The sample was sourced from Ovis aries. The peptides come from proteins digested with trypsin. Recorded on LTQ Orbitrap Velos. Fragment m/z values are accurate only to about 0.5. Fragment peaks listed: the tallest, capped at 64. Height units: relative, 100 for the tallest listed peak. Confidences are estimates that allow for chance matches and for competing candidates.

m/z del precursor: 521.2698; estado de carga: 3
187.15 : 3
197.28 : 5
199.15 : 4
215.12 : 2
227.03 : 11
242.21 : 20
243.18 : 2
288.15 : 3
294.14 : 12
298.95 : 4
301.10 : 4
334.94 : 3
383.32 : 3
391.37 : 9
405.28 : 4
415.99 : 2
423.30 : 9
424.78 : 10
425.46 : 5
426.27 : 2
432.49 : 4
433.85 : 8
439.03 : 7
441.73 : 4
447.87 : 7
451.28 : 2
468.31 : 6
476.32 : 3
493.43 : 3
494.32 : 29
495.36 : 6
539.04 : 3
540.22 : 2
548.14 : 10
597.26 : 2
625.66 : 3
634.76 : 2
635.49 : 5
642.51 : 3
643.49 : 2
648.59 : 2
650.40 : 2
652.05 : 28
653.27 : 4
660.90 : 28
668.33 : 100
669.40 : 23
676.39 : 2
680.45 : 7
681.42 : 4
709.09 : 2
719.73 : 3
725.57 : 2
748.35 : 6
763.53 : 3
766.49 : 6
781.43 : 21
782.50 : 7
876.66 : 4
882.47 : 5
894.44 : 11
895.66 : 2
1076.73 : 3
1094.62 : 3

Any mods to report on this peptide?
Yes (propionamide on C9).

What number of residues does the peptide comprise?
It has 13 residues.

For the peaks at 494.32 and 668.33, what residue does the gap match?
Gap: 174.01 | Match: cysteine (C) with propionamide | Residue mass: 174.05

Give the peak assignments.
{"294.14": "y2", "423.30": "y3", "494.32": "y4", "668.33": "y5", "882.47": "y7", "441.73": "y7^2", "1094.62": "y9", "548.14": "y9^2", "660.90": "y11^2", "242.21": "b2", "468.31": "b4", "680.45": "b6", "894.44": "b8", "447.87": "b8^2", "405.28": "y3-H2O", "476.32": "y4-H2O", "650.40": "y5-H2O", "652.05": "y11-H2O^2", "451.28": "b4-NH3", "391.37": "y6^2 or b7^2", "781.43": "y6 or b7", "495.36": "y4 M+1", "669.40": "y5 M+1", "681.42": "b6 M+1"}

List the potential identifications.
* LKPEPDTLC(+71.04)AEFK: probable, 90%

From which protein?
Albumin (ALB, P14639), residues 139 to 151; it is shared, with other genes numbering 1.

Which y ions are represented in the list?
y2, y3, y4, y5, y7, y9 and y11.

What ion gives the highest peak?
m/z: 668.33 | Ion: y5 | Description: the last 5 residues (CAEFK), charge 1+